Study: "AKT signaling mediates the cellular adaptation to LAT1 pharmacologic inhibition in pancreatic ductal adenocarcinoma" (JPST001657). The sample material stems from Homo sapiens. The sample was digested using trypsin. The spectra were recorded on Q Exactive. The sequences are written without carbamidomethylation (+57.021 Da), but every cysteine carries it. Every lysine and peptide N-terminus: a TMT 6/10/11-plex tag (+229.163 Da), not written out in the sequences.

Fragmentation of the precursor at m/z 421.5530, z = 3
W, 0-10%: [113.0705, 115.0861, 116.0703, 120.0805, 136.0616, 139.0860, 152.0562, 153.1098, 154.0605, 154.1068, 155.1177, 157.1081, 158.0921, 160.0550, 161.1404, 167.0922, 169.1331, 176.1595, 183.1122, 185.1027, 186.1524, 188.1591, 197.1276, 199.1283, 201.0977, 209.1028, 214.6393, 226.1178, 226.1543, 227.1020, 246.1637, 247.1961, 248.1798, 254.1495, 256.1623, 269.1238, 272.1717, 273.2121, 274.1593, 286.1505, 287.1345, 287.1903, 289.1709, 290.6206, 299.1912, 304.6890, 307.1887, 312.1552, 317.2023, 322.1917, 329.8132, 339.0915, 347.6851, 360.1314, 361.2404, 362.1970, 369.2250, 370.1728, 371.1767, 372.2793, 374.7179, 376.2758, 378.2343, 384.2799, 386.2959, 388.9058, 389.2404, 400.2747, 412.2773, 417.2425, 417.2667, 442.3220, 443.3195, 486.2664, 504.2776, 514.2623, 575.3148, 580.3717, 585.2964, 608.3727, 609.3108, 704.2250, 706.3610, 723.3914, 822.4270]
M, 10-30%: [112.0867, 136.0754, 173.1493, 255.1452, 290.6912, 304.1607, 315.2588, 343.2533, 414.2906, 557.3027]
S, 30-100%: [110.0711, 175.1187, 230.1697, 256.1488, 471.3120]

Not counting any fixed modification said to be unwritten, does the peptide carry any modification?
Yes, record phosphorylation on S6.

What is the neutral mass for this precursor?
1261.637 Da, where the mass equals 3 times (m/z − 1.00728).

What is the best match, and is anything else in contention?
LAGHAS(+79.97)LER (0.99)

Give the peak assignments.
imm. H 110.0711; imm. R-NH3 112.0867; y1-H2O 157.1081; y1-NH3 158.0921; y1 175.1187; internal HA 209.1028; cleaved tag 230.1697; y2-H2O 286.1505; y2-NH3 287.1345; y2 304.1607; b4++ 304.6890; a1 315.2588; b1 343.2533; y6-H3PO4++ 347.6851; b6-H3PO4++ 374.7179; a2 386.2959; b2 414.2906; y3 417.2425; a3 443.3195; b3 471.3120; y4-H3PO4 486.2664; y5-H3PO4 557.3027; a4 580.3717; b4 608.3727; y8-H3PO4 822.4270

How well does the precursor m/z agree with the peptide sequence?
Computed m/z 421.5534, giving -0.9 ppm error.

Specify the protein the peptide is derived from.
Kinesin-like protein KIF26A (KIF26A, Q9ULI4), residues 1432 to 1440.

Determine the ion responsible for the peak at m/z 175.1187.
m/z 175.1187 is labelled y1, which refers to the last residue (R), charge 1+.